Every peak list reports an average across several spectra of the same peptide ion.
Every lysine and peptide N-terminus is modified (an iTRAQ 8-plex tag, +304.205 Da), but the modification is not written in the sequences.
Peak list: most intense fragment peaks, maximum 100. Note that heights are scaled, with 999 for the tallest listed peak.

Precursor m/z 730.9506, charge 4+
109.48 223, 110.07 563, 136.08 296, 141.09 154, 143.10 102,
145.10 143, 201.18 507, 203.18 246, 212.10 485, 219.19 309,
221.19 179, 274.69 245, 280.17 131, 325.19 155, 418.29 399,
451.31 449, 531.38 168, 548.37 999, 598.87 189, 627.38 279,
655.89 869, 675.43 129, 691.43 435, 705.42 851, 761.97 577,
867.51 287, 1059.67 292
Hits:
1. LLSGVTIAHGGVLPNINSVLLPK, probability 99%
Mods: only the fixed ones
Formula: C120[13C]14H230N34[15N]2O35
Calculated mass: 2919.7735 Da
Intensity explained: 76%
From protein: Probable histone H2A.7 (At5g59870, Q9FJE8)
Residues: 106-128
Protein's organism: Arabidopsis thaliana
Residues whose order the peaks leave open: S3-G4, V5-A8, P14-N15, I16-L21
Peak assignments:
110.07  immonium H
212.10  internal PN
274.69  y2^2
325.19  internal LPN
418.29  b1
451.31  y1
531.38  b2
548.37  y2
598.87  b9^2
627.38  b10^2
655.89  b11^2
675.43  b4
691.43  y10-NH3^2
705.42  b12^2
761.97  b13^2
867.51  b15^2
1059.67  b8

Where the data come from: Species sampled: Arabidopsis thaliana. Ion dissociation was performed by HCD.